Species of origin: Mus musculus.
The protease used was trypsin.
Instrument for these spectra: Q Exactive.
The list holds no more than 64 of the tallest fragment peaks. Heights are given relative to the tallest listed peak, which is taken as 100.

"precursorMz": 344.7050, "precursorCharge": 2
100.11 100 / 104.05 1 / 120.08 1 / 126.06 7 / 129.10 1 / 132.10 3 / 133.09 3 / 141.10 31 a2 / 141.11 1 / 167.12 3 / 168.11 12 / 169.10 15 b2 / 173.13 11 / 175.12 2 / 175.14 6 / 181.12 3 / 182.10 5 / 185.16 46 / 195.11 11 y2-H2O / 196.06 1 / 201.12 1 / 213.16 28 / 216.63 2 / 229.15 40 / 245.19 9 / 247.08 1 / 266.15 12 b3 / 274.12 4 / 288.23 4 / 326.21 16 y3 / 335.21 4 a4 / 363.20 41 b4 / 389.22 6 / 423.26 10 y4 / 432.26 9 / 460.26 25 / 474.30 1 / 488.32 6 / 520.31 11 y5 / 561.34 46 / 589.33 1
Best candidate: APPPIPP
Confidence: 0.70
Other candidates: something else (0.30)